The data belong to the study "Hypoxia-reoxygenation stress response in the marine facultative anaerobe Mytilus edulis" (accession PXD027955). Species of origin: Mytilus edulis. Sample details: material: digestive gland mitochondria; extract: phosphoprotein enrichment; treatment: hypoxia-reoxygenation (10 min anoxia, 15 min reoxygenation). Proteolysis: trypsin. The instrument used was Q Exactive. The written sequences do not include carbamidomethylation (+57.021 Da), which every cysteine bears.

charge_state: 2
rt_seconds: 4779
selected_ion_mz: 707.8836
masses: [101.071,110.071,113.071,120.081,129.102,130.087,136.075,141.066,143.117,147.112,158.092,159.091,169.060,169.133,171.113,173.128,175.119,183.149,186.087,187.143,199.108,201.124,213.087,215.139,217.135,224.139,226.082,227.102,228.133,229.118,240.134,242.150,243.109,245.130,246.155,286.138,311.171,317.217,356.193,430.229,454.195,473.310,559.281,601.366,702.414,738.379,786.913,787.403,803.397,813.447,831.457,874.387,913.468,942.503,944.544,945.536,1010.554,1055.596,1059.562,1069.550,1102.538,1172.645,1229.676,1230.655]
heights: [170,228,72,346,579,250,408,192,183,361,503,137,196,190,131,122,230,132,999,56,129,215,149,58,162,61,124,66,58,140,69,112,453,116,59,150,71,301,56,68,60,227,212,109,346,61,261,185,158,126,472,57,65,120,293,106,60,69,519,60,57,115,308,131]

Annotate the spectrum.
y1 = 147.112, y3 = 317.217, y5 = 473.310, y6 = 601.366, y7 = 702.414, y8 = 831.457, y9 = 944.544, y10 = 1059.562, y11 = 1172.645, y12 = 1229.676, b2 = 186.087, b3 = 243.109, b4 = 356.193, y1-18 = 129.102, y1-17 = 130.087, y8-18 = 813.447, b2-17 = 169.060, b3-17 = 226.082, b5-17 = 454.195, a2 = 158.092, int(GL-28) = 143.117, int(GL) = 171.113, int(LD-28) = 201.124, int(LD) = 229.118, int(AGL) = 242.150, int(GLD) = 286.138, imm. Q = 101.071

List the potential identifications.
NAGLDIETQGVGIK
Estimated confidence: 99%
Alternative assignments: none close

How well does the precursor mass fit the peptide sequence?
Compared with the calculated m/z (707.8805), the error amounts to +4.4 ppm.